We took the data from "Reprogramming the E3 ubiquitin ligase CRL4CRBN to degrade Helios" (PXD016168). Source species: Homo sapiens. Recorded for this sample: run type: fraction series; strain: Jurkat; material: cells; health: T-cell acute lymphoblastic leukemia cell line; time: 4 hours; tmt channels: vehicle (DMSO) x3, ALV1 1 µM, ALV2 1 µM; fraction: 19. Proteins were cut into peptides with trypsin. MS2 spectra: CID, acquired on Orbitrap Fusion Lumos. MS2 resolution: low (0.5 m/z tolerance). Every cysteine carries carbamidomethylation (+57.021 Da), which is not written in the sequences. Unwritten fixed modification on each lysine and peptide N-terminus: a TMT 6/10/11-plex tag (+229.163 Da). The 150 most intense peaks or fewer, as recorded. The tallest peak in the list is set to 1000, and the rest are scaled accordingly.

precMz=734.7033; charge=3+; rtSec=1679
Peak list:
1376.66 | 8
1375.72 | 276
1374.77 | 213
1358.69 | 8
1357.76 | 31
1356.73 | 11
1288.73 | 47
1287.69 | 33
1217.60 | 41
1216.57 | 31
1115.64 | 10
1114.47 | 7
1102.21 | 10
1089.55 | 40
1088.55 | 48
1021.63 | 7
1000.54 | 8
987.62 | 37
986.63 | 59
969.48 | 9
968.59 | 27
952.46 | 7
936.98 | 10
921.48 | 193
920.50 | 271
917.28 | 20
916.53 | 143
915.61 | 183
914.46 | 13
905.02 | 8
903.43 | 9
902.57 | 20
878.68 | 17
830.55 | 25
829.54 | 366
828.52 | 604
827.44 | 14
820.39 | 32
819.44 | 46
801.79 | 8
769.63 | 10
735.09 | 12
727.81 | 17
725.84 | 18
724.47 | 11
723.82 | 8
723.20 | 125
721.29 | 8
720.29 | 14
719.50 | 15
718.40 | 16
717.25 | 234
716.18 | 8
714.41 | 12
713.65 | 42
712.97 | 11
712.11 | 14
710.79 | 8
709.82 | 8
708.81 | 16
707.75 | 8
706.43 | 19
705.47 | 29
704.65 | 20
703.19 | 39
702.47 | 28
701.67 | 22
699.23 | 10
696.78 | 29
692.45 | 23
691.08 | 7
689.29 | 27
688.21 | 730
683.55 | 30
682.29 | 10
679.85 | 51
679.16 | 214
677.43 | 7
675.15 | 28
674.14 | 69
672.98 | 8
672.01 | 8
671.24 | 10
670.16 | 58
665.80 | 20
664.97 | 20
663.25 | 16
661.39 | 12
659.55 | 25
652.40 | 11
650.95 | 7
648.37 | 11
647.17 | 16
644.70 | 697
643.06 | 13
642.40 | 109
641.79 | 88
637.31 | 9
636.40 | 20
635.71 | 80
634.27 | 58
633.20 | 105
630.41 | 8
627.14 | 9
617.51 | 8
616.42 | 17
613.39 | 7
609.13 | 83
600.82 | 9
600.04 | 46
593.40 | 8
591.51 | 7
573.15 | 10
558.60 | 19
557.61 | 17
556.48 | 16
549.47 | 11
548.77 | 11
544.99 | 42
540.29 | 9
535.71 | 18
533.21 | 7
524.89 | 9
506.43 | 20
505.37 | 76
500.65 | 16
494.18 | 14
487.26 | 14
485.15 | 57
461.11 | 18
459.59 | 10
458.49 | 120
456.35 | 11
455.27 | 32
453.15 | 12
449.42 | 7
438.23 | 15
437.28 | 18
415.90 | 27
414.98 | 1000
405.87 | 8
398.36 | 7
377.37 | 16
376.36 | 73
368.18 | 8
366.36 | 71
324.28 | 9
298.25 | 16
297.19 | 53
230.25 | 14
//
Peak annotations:
ion	m/z
y2	505.37
y4++	366.36
y5	828.52
y5++	414.98
y6	915.61
y6++	458.49
y7	986.63
y10++	641.79
y11++	692.45
b6	819.44
b7	920.50
b9	1088.55
b9++	544.99
b10	1216.57
b10++	609.13
b11	1287.69
b11++	644.70
b12	1374.77
b12++	688.21
y7-H2O	968.59
y10-H2O++	633.20
b7-H2O	902.57
b12-H2O++	679.16
y2 M+1	506.43
y5 M+1	829.54
b7-H2O M+1	903.43
b7 M+1	921.48
y7-H2O M+1	969.48
y7 M+1	987.62
b9 M+1	1089.55
Candidates: {"SSQDGDTPAQASPPEEK": "near certain, 99%"}
Mods: only the fixed ones
Precursor error: +1.2 ppm
Cleavages seen: 8 of 16
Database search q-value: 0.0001
Protein's organism: Homo sapiens
Measured neutral mass: 2201.088 Da